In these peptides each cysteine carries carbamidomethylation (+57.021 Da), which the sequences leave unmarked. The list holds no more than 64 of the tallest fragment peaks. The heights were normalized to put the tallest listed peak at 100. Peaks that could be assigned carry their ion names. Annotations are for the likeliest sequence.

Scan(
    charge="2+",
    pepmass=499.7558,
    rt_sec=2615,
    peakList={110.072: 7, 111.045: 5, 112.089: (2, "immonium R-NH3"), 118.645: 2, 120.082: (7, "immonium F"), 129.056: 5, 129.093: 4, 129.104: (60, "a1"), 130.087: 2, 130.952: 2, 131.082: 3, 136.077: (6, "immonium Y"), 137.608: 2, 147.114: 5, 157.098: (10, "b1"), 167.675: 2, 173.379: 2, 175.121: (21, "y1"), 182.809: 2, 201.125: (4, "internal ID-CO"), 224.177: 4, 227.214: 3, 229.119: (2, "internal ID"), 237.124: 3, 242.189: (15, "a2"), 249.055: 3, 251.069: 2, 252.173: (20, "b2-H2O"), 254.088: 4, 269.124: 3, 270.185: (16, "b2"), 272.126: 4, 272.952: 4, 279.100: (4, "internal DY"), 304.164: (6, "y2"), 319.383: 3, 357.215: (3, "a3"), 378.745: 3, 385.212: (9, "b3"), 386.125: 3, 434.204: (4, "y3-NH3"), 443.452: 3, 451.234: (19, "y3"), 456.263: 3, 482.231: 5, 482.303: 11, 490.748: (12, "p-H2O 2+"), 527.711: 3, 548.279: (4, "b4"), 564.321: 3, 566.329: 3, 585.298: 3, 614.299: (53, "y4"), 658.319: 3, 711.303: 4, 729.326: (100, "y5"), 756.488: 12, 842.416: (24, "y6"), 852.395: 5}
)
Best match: (+27.99)-KIDYFER - tentative; else K(+27.99)IDYFER - tentative
Localization is not certain.
Species: Homo sapiens
Precursor neutral mass: 997.497 Da

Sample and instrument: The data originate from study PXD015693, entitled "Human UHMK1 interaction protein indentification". The sample derives from Homo sapiens. The sample: strain: HEK293T; material: cells; extract: anti-Flag M2 immunoprecipitate, SDS-PAGE gel; method: LCQ Classic ion trap MS/MS. Cleaved with trypsin. MS2 fragmentation method: HCD.